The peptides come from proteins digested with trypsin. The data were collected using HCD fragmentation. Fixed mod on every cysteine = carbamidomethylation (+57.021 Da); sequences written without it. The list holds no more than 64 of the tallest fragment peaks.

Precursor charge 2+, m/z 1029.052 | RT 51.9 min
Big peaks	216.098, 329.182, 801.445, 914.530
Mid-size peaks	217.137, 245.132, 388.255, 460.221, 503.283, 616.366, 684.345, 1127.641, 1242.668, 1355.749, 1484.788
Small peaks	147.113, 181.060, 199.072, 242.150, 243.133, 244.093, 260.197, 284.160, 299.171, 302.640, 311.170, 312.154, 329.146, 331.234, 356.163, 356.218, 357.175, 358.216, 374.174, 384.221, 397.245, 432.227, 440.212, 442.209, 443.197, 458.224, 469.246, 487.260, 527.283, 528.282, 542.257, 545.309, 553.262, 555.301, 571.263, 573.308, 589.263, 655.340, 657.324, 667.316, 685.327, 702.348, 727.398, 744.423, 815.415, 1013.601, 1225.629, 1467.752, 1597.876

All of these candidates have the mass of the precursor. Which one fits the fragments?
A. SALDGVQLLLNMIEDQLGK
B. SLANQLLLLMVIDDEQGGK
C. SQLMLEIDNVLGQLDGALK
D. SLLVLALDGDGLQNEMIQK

Pick C, SQLMLEIDNVLGQLDGALK. Ion matches (b and y): 1 for A, 1 for B, 20 for C and 2 for D.

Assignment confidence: almost certain, 99%
Fragment annotation: [(147.113, "y1"), (260.197, "y2"), (331.234, "y3"), (388.255, "y4"), (503.283, "y5"), (616.366, "y6"), (744.423, "y7"), (801.445, "y8"), (914.530, "y9"), (1013.601, "y10"), (1127.641, "y11"), (1242.668, "y12"), (1355.749, "y13"), (1484.788, "y14"), (1597.876, "y15"), (216.098, "b2"), (329.182, "b3"), (460.221, "b4"), (573.308, "b5"), (702.348, "b6"), (727.398, "y7-NH3"), (199.072, "b2-NH3"), (311.170, "b3-H2O"), (312.154, "b3-NH3"), (442.209, "b4-H2O"), (443.197, "b4-NH3"), (555.301, "b5-H2O"), (684.345, "b6-H2O"), (685.327, "b6-NH3"), (432.227, "a4"), (545.309, "a5"), (217.137, "internal-LM-CO"), (242.150, "internal-QL"), (243.133, "internal-LE"), (244.093, "internal-DGA"), (245.132, "internal-LM"), (299.171, "internal-LGQ"), (329.146, "internal-DNV"), (356.163, "internal-MLE-H2O"), (356.218, "internal-LEI"), (357.175, "internal-QLD"), (358.216, "internal-LML"), (374.174, "internal-MLE"), (384.221, "internal-NVLG"), (487.260, "internal-LMLE")]